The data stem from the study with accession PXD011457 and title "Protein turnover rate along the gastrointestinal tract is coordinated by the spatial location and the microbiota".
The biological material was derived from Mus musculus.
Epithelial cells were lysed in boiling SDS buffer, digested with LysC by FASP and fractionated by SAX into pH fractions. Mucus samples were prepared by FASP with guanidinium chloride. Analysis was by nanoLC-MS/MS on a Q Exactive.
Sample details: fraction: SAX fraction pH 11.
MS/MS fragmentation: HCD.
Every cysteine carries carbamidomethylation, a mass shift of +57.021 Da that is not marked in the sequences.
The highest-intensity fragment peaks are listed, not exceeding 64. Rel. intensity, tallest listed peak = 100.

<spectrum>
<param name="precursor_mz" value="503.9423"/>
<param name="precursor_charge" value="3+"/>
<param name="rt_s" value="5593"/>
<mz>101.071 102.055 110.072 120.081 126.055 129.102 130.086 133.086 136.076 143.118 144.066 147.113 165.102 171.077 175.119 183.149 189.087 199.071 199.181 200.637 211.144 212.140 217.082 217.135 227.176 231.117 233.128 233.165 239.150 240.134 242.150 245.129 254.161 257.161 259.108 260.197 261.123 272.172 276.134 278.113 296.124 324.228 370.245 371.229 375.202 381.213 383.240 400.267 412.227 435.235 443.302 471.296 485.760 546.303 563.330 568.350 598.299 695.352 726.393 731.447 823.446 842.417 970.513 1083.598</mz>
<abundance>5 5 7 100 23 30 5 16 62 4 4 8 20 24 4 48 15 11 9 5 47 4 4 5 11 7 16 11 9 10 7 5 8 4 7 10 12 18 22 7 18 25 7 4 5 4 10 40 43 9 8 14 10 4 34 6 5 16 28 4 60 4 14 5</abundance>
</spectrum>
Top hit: ESPLLFPYYPRK
Match probability: 0.99
Precursor mass error: +1.5 ppm | Matched intensity: 71% | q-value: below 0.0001 | Neutral mass: 1508.805 Da | Residues the ladder does not order: E1-S2, P3-L4, P10-R11
Peak labels:
m/z 120.08: imm F
m/z 136.08: imm Y
m/z 823.45: y6
m/z 183.15: PL-CO internal
m/z 211.14: PL internal
m/z 412.23: y6 2+
m/z 400.27: y3
m/z 563.33: y4
m/z 129.10: y1-H2O
m/z 726.39: y5
m/z 324.23: PLL internal
m/z 296.12: b3-H2O
m/z 233.13: PY-CO internal
m/z 189.09: a2
m/z 471.30: PLLF internal
m/z 970.51: y7
m/z 261.12: PY internal
m/z 199.07: b2-H2O
m/z 227.18: LL internal
m/z 485.76: y7 2+
m/z 383.24: y3-NH3
m/z 199.18: LL-CO internal
m/z 147.11: y1
m/z 254.16: PR internal
m/z 568.35: PLLFP internal
m/z 217.14: FP-CO internal
m/z 130.09: y1-NH3
m/z 245.13: FP internal
m/z 1083.60: y8
m/z 102.06: a1
m/z 200.64: y3 2+
m/z 546.30: y4-NH3
m/z 217.08: b2